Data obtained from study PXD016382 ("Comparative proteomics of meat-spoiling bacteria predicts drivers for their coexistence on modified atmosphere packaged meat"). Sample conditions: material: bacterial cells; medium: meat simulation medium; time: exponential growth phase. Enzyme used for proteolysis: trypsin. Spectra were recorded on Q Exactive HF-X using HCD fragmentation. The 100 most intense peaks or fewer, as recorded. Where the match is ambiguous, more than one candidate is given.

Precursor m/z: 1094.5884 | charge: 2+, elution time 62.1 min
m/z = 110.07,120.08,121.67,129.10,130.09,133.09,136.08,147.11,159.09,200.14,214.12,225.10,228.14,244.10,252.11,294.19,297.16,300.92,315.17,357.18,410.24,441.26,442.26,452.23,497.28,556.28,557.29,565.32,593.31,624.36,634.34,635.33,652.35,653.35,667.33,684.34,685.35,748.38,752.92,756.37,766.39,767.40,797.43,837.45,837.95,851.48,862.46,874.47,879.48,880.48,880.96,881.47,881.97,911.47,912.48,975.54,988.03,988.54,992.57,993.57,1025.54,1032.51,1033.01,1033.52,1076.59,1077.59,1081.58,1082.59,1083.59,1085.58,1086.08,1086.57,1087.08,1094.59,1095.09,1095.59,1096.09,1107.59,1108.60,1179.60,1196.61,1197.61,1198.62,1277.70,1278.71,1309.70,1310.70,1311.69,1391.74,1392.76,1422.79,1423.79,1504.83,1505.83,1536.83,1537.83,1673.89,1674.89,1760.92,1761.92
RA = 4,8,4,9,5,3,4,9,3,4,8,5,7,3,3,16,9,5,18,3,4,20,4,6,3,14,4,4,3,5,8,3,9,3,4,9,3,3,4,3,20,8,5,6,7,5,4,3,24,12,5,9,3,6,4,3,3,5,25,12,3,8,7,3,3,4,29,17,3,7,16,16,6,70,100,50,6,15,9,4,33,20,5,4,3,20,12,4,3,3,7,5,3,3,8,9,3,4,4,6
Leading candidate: VNTISHNILN(+0.98)GLNLQDFFK, 0.99
Chemical formula: C99H154N26O30; Theoretical neutral mass: 2187.1324 Da; Mass error: +13.6 ppm; Matched intensity: 91%; Cleavages seen: 16 of 18; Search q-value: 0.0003; From protein: Peptidoglycan binding domain protein (BN424_mp0035, A0A1Z5AWZ2); Organism: Carnobacterium maltaromaticum; Measured neutral mass: 2187.162 Da; Residues the ladder does not order: V1-N2, G11-L12
Matched peaks: 1095.09 precursor²⁺+i, 1094.59 precursor²⁺, 1095.59 precursor²⁺+2i, 1196.61 y10, 1081.58 y9, 992.57 b9, 879.48 b8, 766.39 b7, 1197.61 y10+i, 1309.70 y11, 441.26 y3, 315.17 b3, 1082.59 y9+i, 1086.57 precursor-NH3²⁺+i, 294.19 y2, 1086.08 precursor-NH3²⁺, 1107.59 b10, 556.28 y4, 993.57 b9+i, 1310.70 y11+i, 880.48 b8+i, 1537.83 y13+i, 297.16 b3-H2O, 129.10 y1-H2O, 684.34 y5, 1108.60 b10+i, 147.11 y1, 652.35 b6, 881.47 y15²⁺+i, 767.40 b7+i, 120.08 imm(F), 634.34 b6-H2O, 1536.83 y13, 214.12 b2, 837.95 y14²⁺+i, 1085.58 precursor-H2O²⁺, 228.14 NI internal, 1422.79 y12, 837.45 y14²⁺, 1087.08 precursor-NH3²⁺+2i, 911.47 y7, 1096.09 precursor²⁺+3i, 452.23 ISHN internal, 1761.92 y15+i, 988.54 y17²⁺+i, 130.09 y1-NH3, 880.96 y15²⁺, 1198.62 y10+2i, 1423.79 y12+i, 225.10 SH internal, 797.43 y6, 110.07 imm(H), 200.14 NI-CO internal, 1277.70 b12, 442.26 y3+i, 410.24 b4-H2O, 1311.69 y11+2i, 557.29 y4+i, 912.48 y7+i, 752.92 b14²⁺, 1674.89 y14+i, 862.46 b8-NH3, 1760.92 y15, 1504.83 b14, 1083.59 y9+2i, 252.11 HN internal, 988.03 y17²⁺, 1505.83 b14+i, 1391.74 b13, 244.10 QD internal, 975.54 b9-NH3, 1673.89 y14, 653.35 b6+i, 357.18 LQD internal, 881.97 y15²⁺+2i, 497.28 b5-H2O, 1278.71 b12+i, 1392.76 b13+i, 748.38 b7-H2O